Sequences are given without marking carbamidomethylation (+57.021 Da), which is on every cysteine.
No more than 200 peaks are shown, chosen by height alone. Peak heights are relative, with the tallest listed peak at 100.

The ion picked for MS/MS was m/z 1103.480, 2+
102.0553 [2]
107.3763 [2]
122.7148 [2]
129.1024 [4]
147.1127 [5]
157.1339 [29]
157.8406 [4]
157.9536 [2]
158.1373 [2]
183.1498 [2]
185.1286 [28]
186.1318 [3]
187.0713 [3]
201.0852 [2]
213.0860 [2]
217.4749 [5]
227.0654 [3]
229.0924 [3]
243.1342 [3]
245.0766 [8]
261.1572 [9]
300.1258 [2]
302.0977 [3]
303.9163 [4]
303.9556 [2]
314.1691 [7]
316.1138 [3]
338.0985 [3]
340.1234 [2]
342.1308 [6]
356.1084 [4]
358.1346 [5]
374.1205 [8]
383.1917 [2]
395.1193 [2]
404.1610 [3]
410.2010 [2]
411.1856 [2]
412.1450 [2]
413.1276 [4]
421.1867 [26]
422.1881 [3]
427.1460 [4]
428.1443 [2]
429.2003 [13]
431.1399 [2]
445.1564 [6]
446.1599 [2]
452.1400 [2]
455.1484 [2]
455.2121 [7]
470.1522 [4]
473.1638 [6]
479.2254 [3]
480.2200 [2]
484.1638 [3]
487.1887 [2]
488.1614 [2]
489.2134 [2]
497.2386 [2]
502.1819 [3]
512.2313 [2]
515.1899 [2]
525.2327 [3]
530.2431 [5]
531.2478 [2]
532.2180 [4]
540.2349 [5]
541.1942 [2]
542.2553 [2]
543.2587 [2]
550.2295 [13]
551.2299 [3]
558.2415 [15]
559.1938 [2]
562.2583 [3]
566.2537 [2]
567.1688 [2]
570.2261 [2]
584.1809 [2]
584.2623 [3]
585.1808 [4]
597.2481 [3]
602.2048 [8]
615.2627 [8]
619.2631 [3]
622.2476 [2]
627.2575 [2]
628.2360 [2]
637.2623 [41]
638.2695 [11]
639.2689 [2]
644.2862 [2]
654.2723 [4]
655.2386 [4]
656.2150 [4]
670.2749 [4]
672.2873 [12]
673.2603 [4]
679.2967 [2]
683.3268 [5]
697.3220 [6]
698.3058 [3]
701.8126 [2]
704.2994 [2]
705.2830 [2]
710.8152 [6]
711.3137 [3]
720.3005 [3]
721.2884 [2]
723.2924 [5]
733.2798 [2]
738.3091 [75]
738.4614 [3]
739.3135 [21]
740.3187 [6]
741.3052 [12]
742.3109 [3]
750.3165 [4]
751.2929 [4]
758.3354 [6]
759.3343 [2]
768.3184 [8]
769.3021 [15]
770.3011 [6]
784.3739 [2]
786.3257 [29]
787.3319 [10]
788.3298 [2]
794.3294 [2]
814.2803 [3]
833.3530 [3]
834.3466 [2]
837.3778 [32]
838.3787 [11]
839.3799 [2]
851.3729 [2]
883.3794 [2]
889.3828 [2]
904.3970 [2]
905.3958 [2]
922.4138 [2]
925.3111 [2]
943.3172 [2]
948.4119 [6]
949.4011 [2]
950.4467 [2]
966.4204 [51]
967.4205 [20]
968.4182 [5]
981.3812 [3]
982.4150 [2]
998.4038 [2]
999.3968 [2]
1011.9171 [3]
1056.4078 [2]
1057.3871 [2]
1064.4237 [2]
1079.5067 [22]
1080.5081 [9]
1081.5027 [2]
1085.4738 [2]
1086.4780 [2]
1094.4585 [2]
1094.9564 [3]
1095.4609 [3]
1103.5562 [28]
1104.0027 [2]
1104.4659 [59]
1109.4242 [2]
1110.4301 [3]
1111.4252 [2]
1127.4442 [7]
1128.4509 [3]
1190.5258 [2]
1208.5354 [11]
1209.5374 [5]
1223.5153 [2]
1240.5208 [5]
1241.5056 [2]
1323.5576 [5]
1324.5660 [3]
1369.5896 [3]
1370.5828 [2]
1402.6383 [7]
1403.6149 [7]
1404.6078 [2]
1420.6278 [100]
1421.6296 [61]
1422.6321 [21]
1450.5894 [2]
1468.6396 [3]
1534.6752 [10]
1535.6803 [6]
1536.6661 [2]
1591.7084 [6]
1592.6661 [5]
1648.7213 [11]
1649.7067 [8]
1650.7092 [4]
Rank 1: AIEDEGGNPDEIEVTSECNK
How sure: 99%
Elemental formula: C88H140N24O40S
Intensity explained: 74%
Backbone bonds with an ion: 18 of 19
Species: Mus musculus
What each peak is:
147.1127  y1 +K
261.1572  y2 +N
421.1867  y3 +C
550.2295  y4 +E
637.2623  y5 +S
738.3091  y6 +T
837.3778  y7 +V
966.4204  y8 +E
1079.5067  y9 +I
1208.5354  y10 +E
1323.5576  y11 +D
1420.6278  y12 +P
710.8152  y12++
1534.6752  y13 +N
1591.7084  y14 +G
1648.7213  y15 +G
889.3828  y16++ +E
185.1286  b2 +AI
314.1691  b3 +E
429.2003  b4 +D
558.2415  b5 +E
615.2627  b6 +G
672.2873  b7 +G
786.3257  b8 +N
883.3794  b9 +P
998.4038  b10 +D
1127.4442  b11 +E
1240.5208  b12 +I
1369.5896  b13 +E
1468.6396  b14 +V
129.1024  y1-H2O
404.1610  y3-NH3
532.2180  y4-H2O
619.2631  y5-H2O
720.3005  y6-H2O
721.2884  y6-NH3
948.4119  y8-H2O
949.4011  y8-NH3
1190.5258  y10-H2O
1402.6383  y12-H2O
1403.6149  y12-NH3
701.8126  y12-H2O++
411.1856  b4-H2O
540.2349  b5-H2O
597.2481  b6-H2O
654.2723  b7-H2O
768.3184  b8-H2O
769.3021  b8-NH3
981.3812  b10-NH3
1109.4242  b11-H2O
1110.4301  b11-NH3
1223.5153  b12-NH3
157.1339  a2
530.2431  a5
644.2862  a7
758.3354  a8
1094.4585  precursor-H2O++
1094.9564  precursor-NH3++
187.0713  internal-EG
213.0860  internal-PD
227.0654  internal-ED-H2O
229.0924  internal-GGN
243.1342  internal-IE
245.0766  internal-ED
302.0977  internal-DEG
342.1308  internal-PDE
356.1084  internal-EDE-H2O
358.1346  internal-EGGN
374.1205  internal-EDE
431.1399  internal-EDEG
455.2121  internal-PDEI
683.3268  internal-PDEIEV
102.0553  imm. E
158.1373  a2 iso1
186.1318  b2 iso1
422.1881  y3 iso1
531.2478  a5 iso1
551.2299  y4 iso1
638.2695  y5 iso1
639.2689  y5 iso2
711.3137  y12++ iso1
739.3135  y6 iso1
740.3187  y6 iso2
759.3343  a8 iso1
770.3011  b8-NH3 iso1
787.3319  b8 iso1
788.3298  b8 iso2
838.3787  y7 iso1
839.3799  y7 iso2
967.4205  y8 iso1
968.4182  y8 iso2
1080.5081  y9 iso1
1081.5027  y9 iso2
1095.4609  precursor-NH3++ iso1
1111.4252  b11-NH3 iso1
1128.4509  b11 iso1
1209.5374  y10 iso1
1324.5660  y11 iso1
1370.5828  b13 iso1
1404.6078  y12-NH3 iso1
1421.6296  y12 iso1
1422.6321  y12 iso2
1535.6803  y13 iso1

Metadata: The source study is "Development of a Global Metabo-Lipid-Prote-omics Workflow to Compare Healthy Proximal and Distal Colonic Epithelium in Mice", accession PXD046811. organism=Mus musculus. The sample: genotype: wild type; health: healthy. Proteolysis: trypsin. MS/MS on Q Exactive HF-X, fragmentation by HCD.